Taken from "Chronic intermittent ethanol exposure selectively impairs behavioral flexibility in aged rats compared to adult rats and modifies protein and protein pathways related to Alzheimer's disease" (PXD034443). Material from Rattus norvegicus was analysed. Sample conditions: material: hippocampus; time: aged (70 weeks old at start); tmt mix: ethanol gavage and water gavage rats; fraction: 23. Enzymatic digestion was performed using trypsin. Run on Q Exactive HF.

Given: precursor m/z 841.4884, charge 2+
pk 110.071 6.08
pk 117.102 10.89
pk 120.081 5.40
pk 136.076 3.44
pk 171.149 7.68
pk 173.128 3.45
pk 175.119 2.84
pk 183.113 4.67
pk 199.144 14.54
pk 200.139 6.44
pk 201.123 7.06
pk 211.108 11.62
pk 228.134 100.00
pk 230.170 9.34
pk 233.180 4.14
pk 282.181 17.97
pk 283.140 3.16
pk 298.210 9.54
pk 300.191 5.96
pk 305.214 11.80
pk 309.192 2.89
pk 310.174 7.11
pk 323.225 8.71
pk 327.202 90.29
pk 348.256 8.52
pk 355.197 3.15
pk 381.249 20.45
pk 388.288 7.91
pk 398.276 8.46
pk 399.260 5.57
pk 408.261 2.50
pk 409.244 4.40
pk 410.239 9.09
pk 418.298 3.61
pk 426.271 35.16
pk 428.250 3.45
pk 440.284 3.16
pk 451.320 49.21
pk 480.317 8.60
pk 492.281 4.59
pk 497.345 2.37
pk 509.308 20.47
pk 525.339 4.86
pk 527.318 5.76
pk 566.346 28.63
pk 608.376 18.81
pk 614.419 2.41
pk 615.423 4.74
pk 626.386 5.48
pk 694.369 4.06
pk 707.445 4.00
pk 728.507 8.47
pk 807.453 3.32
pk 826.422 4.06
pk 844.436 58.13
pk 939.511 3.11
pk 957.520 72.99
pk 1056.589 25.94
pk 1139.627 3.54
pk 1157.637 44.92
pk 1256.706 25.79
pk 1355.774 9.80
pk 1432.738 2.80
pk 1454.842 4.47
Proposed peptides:
1. VQVVVTVLDYDK[+304.2071]	high
Modified residues: a TMTpro tag on K12 | Monoisotopic mass: 1680.9623 Da | Precursor error: -0.0 ppm | Precursor neutral mass: 1680.962 Da | Residues the ladder does not order: V1-Q2, D9-Y10
Assignments: 136.076 imm(Y); 171.149 internal VV-CO; 173.128 internal VT-CO; 183.113 internal VT-H2O; 199.144 internal VV; 200.139 a2; 201.123 internal VT; 211.108 b2-NH3; 228.134 b2; 282.181 internal VVT-H2O; 298.210 internal VVV; 300.191 internal VVT; 305.214 cleaved tag; 309.192 b3-H2O; 310.174 b3-NH3; 327.202 b3; 398.276 a4; 399.260 internal VVVT; 408.261 b4-H2O; 409.244 b4-NH3; 426.271 b4; 451.320 y1; 497.345 a5; 525.339 b5; 566.346 y2; 608.376 b6-H2O; 626.386 b6; 707.445 b7-H2O; 826.422 y4-H2O; 844.436 y4; 939.511 y5-H2O; 957.520 y5; 1056.589 y6; 1139.627 y7-H2O; 1157.637 y7; 1256.706 y8; 1355.774 y9; 1454.842 y10